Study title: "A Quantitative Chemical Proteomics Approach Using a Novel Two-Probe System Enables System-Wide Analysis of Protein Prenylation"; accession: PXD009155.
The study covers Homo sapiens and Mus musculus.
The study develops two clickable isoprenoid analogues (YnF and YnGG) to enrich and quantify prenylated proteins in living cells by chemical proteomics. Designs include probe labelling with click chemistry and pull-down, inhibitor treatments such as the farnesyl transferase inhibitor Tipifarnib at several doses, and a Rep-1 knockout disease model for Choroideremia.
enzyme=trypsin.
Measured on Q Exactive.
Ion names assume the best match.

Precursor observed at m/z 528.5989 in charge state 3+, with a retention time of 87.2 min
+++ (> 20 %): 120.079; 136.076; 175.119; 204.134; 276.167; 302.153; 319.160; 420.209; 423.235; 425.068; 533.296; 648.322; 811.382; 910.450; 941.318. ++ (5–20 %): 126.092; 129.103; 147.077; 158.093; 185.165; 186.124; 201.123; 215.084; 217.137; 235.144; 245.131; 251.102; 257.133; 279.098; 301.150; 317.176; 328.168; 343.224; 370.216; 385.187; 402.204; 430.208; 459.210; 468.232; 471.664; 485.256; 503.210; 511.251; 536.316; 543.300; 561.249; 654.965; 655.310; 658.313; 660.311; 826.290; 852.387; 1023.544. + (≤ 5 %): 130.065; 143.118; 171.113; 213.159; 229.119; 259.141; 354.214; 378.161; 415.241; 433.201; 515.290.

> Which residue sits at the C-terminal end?
Lysine, symbol K.

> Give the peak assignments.
204.134 [y2], 319.160 [y3], 420.209 [y4], 533.296 [y5], 648.322 [y6], 811.382 [y7], 910.450 [y8], 1023.544 [y9], 430.208 [b5], 561.249 [b6], 129.103 [y1-H2O], 186.124 [y2-H2O], 301.150 [y3-H2O], 402.204 [y4-H2O], 515.290 [y5-H2O], 143.118 [int. GI-CO], 171.113 [int. GI], 185.165 [int. LV-CO], 201.123 [int. DI-CO], 213.159 [int. LV], 217.137 [int. IM-CO], 229.119 [int. DI], 245.131 [int. IM], 251.102 [int. YD-CO], 279.098 [int. YD], 302.153 [int. MGI], 415.241 [int. GIML], 136.076 [Imm-Y]

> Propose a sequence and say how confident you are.
GAMGIMLVYDITN[+0.9840]GK
Estimated confidence: near certain
Other candidates: -

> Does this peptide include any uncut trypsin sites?
No missed sites.

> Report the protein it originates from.
Ras-related protein Rab-10 (RAB10, P61026, Homo sapiens), residues 81 to 95; number of other genes with the same peptide: 1.

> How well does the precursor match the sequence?
The calculated m/z equals 528.5984; accordingly, the error equals +0.9 ppm.

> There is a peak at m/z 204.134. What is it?
m/z 204.134 is identified as y2, representing the last 2 residues (GK), charge 1+.